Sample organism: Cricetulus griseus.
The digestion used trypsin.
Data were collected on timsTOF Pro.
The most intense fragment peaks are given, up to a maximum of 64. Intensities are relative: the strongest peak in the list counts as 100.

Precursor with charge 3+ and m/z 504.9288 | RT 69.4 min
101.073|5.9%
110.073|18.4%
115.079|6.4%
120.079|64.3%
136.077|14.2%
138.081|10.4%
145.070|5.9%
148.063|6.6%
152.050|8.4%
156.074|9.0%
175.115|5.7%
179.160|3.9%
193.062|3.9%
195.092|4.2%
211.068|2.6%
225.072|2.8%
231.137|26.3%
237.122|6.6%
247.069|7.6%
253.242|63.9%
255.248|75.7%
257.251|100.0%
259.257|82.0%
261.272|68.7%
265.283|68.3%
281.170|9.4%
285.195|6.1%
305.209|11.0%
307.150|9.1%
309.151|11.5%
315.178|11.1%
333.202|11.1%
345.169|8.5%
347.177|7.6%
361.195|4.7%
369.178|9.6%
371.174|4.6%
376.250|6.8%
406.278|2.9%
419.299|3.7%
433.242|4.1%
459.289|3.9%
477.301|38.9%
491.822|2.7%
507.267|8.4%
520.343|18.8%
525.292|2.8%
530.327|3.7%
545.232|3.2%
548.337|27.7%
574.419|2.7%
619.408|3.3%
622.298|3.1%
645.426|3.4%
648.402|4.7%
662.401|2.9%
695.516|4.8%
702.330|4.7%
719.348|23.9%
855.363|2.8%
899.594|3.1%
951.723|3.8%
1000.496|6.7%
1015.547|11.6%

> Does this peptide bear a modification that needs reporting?
Yes, it bears a TMTpro tag on the N-terminus and oxidation on M5.

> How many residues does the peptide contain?
Peptide length = 11 residues.

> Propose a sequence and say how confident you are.
1) (+304.21)-ATAVM(+15.99)PDGQFR | 99%

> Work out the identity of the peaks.
507.267 y4
622.298 y5
719.348 y6
376.250 b1
477.301 b2
548.337 b3
702.330 y6-NH3
459.289 b2-H2O
530.327 b3-H2O
520.343 a3
545.232 internal-PDGQF
120.079 imm(F)

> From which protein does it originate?
Peroxiredoxin-1 (PRDX1, Q9JKY1), residues 17 to 27 (not unique: other genes encoding it, 1).